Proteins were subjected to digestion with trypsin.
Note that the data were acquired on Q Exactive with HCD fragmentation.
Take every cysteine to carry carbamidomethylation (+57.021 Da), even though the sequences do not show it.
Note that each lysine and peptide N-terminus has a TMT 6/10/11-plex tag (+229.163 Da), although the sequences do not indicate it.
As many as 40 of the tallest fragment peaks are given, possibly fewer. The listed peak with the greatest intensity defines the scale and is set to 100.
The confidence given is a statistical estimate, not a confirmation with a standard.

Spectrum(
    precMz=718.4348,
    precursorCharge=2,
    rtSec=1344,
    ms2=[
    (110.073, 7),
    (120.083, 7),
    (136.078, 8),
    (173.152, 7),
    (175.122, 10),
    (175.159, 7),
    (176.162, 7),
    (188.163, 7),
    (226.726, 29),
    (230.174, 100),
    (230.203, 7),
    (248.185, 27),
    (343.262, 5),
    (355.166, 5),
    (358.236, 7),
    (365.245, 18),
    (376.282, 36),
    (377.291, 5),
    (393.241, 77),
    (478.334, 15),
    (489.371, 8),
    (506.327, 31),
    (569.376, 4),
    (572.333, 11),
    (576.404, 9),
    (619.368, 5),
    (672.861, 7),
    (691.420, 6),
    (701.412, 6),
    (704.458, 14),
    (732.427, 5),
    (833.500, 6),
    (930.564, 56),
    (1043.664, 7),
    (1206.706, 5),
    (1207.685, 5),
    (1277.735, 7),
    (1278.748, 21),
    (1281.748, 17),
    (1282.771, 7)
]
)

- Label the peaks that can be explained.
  {"136.078": "Imm-Y", "230.174": "tag ion", "355.166": "int. PEQ", "365.245": "a1", "376.282": "y1", "377.291": "y1 isotope", "393.241": "b1", "478.334": "a2", "489.371": "y2", "506.327": "b2", "576.404": "y3", "704.458": "y4", "732.427": "b4", "833.500": "y5", "930.564": "y6", "1043.664": "y7"}

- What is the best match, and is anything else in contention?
  YIPEQSLK 0.99

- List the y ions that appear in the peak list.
  y1, y2, y3, y4, y5, y6 and y7.

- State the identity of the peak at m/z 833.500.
  The identity of the m/z 833.500 peak is y5: the last 5 residues (EQSLK), charge 1+.